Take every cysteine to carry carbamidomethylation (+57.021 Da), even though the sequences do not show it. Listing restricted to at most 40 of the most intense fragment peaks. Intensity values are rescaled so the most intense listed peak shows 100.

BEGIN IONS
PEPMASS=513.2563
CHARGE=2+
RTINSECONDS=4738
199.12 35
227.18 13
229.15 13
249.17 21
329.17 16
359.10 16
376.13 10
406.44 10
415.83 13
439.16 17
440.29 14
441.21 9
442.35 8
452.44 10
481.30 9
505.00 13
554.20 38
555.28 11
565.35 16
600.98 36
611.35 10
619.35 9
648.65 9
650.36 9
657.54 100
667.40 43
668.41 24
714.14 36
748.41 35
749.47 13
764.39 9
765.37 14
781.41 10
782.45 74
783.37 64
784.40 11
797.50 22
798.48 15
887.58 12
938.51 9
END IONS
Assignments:
y2: 229.15
y3: 376.13
y6: 667.40
y7: 782.45
y9: 938.51
b4: 359.10
b7: 650.36
b8: 797.50
y7-H2O: 764.39
y6 M+1: 668.41
Proposed peptide: SGVDGPHFPL
Certainty: 99%
Other contenders: none
Explained intensity: 27%
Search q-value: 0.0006
Source protein: Proliferation marker protein Ki-67 (MKI67, P46013)

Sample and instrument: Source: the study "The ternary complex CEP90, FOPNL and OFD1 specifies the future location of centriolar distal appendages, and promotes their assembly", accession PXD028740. This sample is of Homo sapiens origin. The protease here was trypsin. Instrument used: Orbitrap Fusion. Fragmentation used: CID. Expect fragment mass errors of up to 0.5 m/z.